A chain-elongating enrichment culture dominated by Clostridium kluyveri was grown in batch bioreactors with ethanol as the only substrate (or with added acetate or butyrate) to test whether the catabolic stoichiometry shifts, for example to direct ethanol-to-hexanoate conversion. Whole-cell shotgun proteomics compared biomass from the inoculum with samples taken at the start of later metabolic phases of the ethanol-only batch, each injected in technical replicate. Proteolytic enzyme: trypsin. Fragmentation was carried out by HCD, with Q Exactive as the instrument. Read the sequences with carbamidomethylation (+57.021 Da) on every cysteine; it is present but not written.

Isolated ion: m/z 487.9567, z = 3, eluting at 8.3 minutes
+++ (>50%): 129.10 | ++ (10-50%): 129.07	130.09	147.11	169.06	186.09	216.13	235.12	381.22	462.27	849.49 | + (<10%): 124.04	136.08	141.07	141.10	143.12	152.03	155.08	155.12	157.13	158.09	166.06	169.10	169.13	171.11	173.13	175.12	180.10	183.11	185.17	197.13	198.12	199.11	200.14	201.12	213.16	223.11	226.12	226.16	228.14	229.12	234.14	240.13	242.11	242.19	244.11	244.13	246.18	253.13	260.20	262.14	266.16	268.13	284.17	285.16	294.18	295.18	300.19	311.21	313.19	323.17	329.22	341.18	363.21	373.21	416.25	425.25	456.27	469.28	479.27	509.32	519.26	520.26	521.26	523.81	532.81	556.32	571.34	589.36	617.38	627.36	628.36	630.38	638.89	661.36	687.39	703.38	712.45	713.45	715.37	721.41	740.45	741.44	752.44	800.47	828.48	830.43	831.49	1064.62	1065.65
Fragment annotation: y_1 +K (147.11), y_2 +H (284.17), y_3 +P (381.22), y_4 +K (509.32), y_7 +GSV (752.44), y_8 +P (849.49), y_8++ (425.25), y_10 +SK (1064.62), y_10++ (532.81), y_11++ +L (589.36), y_12++ +V (638.89), b_2 +GQ (186.09), b_3 +V (285.16), y_1-H2O (129.10), y_1-NH3 (130.09), y_2-H2O (266.16), y_3-H2O (363.21), y_8-H2O (831.49), y_8-H2O++ (416.25), y_10-H2O++ (523.81), y_12-NH3++ (630.38), b_2-NH3 (169.06), b_3-NH3 (268.13), a_2 (158.09), internal GSV-H2O (226.12), internal PGS (242.11), internal GSV (244.13), internal VLS (300.19), internal LSK-H2O (311.21), internal SKP (313.19), internal LSK (329.22), internal PGSV (341.18), internal PGSVK (469.28)
Candidates, best first: {"GQVLSKPGSVKPHK": 0.99}
PTMs: none | Monoisotopic mass: 1460.8463 Da | Share of listed intensity explained: 57% | Cleavages seen: 9 of 13 | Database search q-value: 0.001 | Order taken from the database: G1-Q2, S5-K6, G8-V10